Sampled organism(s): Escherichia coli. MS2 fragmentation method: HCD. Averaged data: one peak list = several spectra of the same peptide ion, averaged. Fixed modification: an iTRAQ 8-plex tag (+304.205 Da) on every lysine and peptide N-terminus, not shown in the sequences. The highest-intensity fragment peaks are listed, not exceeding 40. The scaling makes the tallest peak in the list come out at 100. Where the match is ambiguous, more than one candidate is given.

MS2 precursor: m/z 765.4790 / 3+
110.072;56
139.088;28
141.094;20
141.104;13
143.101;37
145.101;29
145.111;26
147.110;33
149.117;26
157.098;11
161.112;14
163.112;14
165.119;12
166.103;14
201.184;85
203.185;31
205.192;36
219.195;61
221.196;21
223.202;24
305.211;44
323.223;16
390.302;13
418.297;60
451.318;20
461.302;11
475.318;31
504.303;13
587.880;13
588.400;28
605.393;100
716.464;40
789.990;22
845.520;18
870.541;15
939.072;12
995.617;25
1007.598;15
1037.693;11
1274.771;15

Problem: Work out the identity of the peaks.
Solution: 451.318 -> y1; 605.393 -> y3; 1037.693 -> y4; 587.880 -> y5^2; 789.990 -> y9^2; 939.072 -> y12^2; 418.297 -> b1; 475.318 -> b2; 588.400 -> b3; 716.464 -> b4; 870.541 -> b6; 1007.598 -> b7; 504.303 -> b7^2; 845.520 -> b10^2; 390.302 -> a1; 110.072 -> immonium H; 305.211 -> tag ion

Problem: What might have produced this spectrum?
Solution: IGIQPGHIHKPGK
Confidence in the match: 99%

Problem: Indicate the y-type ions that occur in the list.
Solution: y1, y3, y4, y5, y9 and y12.

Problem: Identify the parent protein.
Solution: Succinate--CoA ligase [ADP-forming] subunit alpha (sucD, P0AGE9), residues 135 to 147.

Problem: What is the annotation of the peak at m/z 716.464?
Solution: Ion: b4. m/z: 716.464. Corresponds to the first 4 residues (IGIQ), charge 1+.

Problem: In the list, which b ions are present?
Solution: b1, b2, b3, b4, b6, b7 and b10.